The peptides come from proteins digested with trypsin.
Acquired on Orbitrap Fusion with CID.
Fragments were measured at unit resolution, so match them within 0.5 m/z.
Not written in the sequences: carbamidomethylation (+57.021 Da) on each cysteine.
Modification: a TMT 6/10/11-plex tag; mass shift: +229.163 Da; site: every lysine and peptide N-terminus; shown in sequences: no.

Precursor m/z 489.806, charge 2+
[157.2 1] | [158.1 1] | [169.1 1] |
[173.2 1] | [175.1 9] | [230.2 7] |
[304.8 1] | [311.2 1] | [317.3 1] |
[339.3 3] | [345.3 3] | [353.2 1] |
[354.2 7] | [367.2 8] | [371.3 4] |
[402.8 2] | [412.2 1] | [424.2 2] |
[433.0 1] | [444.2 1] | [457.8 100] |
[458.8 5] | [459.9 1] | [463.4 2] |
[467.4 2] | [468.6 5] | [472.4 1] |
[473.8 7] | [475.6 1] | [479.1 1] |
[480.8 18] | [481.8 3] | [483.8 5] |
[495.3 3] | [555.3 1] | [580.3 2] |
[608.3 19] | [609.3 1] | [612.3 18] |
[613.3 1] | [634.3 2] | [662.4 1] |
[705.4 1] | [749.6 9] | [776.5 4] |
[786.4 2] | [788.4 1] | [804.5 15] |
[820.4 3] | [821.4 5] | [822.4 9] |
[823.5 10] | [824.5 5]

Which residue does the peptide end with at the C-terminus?
R = arginine.

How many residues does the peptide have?
7 residues.

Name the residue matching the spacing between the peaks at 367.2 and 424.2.
The step is 57.0; glycine (G) has residue mass 57.0 and matches it.

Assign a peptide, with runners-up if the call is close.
{"HGALPVR": "99%"}

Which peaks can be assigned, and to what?
608.3 b4
480.8 parent-H2O++
612.3 y6
804.5 b6
175.1 y1
367.2 b1
354.2 y3-NH3
371.3 y3
776.5 a6
339.3 a1
495.3 b3
424.2 b2
580.3 a4
786.4 b6-H2O
613.3 y6 13C
609.3 b4 13C

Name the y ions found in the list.
y1, y3 and y6.

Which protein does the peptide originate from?
Uncharacterized protein (PAPYR_5637, A0ABQ8UMV8), residues 1136 to 1142.

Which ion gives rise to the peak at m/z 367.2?
That peak, m/z 367.2, is b1: the first residue (H), charge 1+.